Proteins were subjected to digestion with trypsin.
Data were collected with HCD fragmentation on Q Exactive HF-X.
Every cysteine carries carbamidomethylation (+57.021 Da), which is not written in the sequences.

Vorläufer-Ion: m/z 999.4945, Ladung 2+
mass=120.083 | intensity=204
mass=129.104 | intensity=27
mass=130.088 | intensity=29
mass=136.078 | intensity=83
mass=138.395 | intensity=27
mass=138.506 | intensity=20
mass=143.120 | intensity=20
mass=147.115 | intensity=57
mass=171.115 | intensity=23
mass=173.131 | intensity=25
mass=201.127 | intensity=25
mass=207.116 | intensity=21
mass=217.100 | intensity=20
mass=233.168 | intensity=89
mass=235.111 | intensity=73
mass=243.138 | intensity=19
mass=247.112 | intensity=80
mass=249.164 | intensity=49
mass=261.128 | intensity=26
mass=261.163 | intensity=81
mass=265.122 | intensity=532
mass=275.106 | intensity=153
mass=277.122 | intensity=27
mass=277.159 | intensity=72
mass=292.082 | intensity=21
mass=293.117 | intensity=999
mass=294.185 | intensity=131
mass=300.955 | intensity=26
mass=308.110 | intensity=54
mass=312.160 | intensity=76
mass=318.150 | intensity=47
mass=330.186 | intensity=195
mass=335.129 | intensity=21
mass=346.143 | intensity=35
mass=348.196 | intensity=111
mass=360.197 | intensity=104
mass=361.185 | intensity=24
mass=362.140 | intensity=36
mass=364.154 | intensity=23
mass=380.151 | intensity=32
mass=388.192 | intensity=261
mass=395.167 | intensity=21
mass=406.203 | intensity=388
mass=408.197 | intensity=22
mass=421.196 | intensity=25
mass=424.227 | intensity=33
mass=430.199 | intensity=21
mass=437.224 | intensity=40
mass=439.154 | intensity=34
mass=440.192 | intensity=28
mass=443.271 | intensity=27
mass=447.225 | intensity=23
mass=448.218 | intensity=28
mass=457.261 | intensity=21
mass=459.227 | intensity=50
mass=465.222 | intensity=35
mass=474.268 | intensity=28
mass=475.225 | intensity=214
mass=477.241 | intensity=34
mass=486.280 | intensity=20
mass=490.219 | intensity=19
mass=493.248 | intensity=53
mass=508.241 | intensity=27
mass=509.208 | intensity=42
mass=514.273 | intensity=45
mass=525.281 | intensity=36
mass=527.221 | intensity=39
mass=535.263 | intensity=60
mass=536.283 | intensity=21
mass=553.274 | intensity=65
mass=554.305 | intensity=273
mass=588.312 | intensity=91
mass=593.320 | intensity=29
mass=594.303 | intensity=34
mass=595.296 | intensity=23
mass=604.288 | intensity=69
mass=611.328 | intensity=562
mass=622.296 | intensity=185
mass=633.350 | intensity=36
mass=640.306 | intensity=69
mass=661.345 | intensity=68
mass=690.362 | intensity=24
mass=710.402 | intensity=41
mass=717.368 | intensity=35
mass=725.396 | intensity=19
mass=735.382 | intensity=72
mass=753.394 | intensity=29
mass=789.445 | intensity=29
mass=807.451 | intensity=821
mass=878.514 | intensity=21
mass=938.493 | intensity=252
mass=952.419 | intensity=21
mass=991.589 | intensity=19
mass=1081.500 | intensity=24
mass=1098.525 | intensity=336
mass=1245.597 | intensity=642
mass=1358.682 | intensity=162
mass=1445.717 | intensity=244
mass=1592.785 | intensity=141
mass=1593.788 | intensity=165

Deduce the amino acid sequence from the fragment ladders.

The precursor at m/z 999.4945, charge 2+, has a neutral mass of 1996.974 Da.

From the C-terminus, the y series, with water plus one proton (19.018) as its origin:
y1 147.115: +128.097 = K
y2 294.185: +147.070 = F
y4 554.305: +260.120 = a gap (could be L/I + M(+15.99), or P + Y, in either order)
y5 611.328: +57.023 = G
y6 710.402: +99.074 = V
y7 807.451: +97.049 = P
y8 938.493: +131.042 = M
y9 1098.525: +160.032 = C(+57.02)
y10 1245.597: +147.072 = F
y11 1358.682: +113.085 = L/I
y12 1445.717: +87.035 = S
y13 1592.785: +147.068 = F
The last y ion falls 405.20 short of MH+, which corresponds to a gap, not read here

The b series goes from the N-terminus, and its starting value is a proton (1.007):
b2 293.117: +292.110 = a gap (could be E + Y, in either order)
b3 406.203: +113.086 = L/I
b4 553.274: +147.071 = F
b5 640.306: +87.032 = S
b6 753.394: +113.088 = L/I

Putting the steps together: [292.110 Da]LFSLFCMPVG[260.120 Da]FK. This is not a full sequence. Mass does not tell L from I, so L stands for either.

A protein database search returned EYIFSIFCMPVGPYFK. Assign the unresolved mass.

EY weighs 292.106, for the gap of 292.110.
PY weighs 260.116, for the gap of 260.120.
Calculated mass 1996.947 Da; observed 1996.974 Da.

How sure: 99%
Peak assignments: immonium F = 120.08 | y1-H2O = 129.10 | y1-NH3 = 130.09 | immonium Y = 136.08 | y1 = 147.12 | internal-SI-CO = 173.13 | internal-SI = 201.13 | internal-FS-CO = 207.12 | internal-FS-H2O = 217.10 | internal-IF-CO = 233.17 | internal-FS = 235.11 | internal-PY = 261.13 | internal-IF = 261.16 | a2 = 265.12 | b2-H2O = 275.11 | y2-NH3 = 277.16 | internal-CM = 292.08 | b2 = 293.12 | y2 = 294.19 | internal-FC = 308.11 | internal-GPY = 318.15 | internal-IFS-H2O = 330.19 | internal-IFS = 348.20 | b3-H2O = 388.19 | b3 = 406.20 | internal-PYF = 408.20 | internal-IFC = 421.20 | internal-YIF = 424.23 | internal-FCM = 439.15 | internal-GPYF = 465.22 | internal-PVGPY = 514.27 | a4 = 525.28 | b4-H2O = 535.26 | b4 = 553.27 | y4 = 554.31 | y5-NH3 = 594.30 | y5 = 611.33 | b5-H2O = 622.30 | b5 = 640.31 | internal-PVGPYF = 661.35 | y6 = 710.40 | a6 = 725.40 | b6-H2O = 735.38 | b6 = 753.39 | y7 = 807.45 | y8 = 938.49 | y9-NH3 = 1081.50 | y9 = 1098.53 | y10 = 1245.60 | y11 = 1358.68 | y12 = 1445.72 | y13 = 1592.79 | y13 13C = 1593.79